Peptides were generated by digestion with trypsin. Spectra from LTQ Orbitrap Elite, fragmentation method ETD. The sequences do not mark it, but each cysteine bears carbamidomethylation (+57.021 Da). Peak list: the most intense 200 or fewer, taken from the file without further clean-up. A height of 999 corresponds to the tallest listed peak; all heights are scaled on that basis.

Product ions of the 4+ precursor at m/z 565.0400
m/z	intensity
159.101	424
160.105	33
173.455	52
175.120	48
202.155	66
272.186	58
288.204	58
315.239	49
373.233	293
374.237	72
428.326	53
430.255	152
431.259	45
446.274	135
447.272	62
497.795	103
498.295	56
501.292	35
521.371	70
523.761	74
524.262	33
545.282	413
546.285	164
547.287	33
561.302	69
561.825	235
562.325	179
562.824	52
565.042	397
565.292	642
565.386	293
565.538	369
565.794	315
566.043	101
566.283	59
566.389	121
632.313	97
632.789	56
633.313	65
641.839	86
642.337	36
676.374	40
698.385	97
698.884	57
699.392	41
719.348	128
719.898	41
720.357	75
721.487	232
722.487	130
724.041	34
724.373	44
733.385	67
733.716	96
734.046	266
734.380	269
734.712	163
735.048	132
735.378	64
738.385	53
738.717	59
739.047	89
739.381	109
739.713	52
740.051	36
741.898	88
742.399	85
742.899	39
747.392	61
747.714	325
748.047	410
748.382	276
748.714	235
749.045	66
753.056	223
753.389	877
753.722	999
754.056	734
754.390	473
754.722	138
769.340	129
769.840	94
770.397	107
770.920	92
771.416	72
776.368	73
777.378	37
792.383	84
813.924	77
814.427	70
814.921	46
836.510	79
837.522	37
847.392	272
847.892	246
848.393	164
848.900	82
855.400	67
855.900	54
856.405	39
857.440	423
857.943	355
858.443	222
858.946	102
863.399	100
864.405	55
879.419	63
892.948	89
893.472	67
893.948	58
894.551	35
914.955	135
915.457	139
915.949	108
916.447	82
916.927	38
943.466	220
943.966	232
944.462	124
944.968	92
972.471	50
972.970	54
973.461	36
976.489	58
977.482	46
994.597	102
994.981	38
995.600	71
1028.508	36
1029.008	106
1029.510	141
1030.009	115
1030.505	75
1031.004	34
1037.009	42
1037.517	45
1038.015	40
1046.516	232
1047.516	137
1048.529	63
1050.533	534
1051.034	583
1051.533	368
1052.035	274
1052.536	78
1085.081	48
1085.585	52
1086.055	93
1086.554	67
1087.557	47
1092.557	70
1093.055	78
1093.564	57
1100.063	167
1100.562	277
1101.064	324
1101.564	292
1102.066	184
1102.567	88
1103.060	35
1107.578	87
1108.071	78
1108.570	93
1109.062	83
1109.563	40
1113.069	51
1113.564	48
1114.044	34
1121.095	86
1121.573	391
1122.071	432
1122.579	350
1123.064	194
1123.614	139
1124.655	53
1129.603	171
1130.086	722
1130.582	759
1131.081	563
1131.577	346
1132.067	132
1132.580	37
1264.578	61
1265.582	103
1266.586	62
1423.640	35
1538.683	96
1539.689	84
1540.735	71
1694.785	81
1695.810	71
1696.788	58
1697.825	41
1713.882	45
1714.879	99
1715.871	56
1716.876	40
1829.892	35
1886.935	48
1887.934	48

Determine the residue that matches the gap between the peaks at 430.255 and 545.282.
Difference 115.027, in line with aspartate (D) (residue mass 115.027).

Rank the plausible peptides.
- ALLLHRDGTQCLSGSSDGTIR - 99%

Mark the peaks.
159.10 z1, 160.11 z1 isotope, 175.12 y1, 202.16 c2, 272.19 z2, 288.20 y2, 315.24 c3, 373.23 z3, 374.24 z3 isotope, 428.33 c4, 430.26 z4, 431.26 z4 isotope, 446.27 y4, 497.80 c9++, 498.30 c9++ isotope, 545.28 z5, 546.29 z5 isotope, 547.29 z5 2nd isotope, 561.30 y5, 561.83 c10++, 562.33 c10++ isotope, 562.82 c10++ 2nd isotope, 565.04 parent++++, 565.29 parent++++ isotope, 565.54 parent++++ 2nd isotope, 565.79 parent++++ 3rd isotope, 632.31 z6, 632.79 z12++, 633.31 z6 isotope, 641.84 c11++, 642.34 c11++ isotope, 698.39 c12++, 698.88 c12++ isotope, 699.39 c12++ 2nd isotope, 719.35 z7, 720.36 z7+H, 721.49 c6, 722.49 c6 isotope, 724.04 z20+++, 724.37 z20+++ isotope, 753.06 parent+++, 769.34 z15++, 769.84 z15++ isotope, 776.37 z8, 777.38 z8+H, 792.38 y8, 813.92 c15++, 814.43 c15++ isotope, 836.51 c7, 847.39 z16++, 847.89 z16++ isotope, 848.39 z16++ 2nd isotope, 848.90 z16++ 3rd isotope, 857.44 c16++, 857.94 c16++ isotope, 858.44 c16++ 2nd isotope, 858.95 c16++ 3rd isotope, 863.40 z9, 864.41 z9+H, 879.42 y9, 914.96 c17++, 915.46 c17++ isotope, 943.47 c18++, 943.97 c18++ isotope, 944.46 c18++ 2nd isotope, 944.97 c18++ 3rd isotope, 972.47 z18++, 972.97 z18++ isotope, 976.49 z10, 1029.01 z19++, 1029.51 z19++ isotope, 1030.01 z19++ 2nd isotope, 1030.51 z19++ 3rd isotope, 1050.53 c20++, 1051.03 c20++ isotope, 1051.53 c20++ 2nd isotope, 1052.04 c20++ 3rd isotope, 1264.58 z12, 1265.58 z12+H, 1266.59 z12+H isotope, 1538.68 z15+H, 1539.69 z15+H isotope, 1694.79 z16+H, 1713.88 c16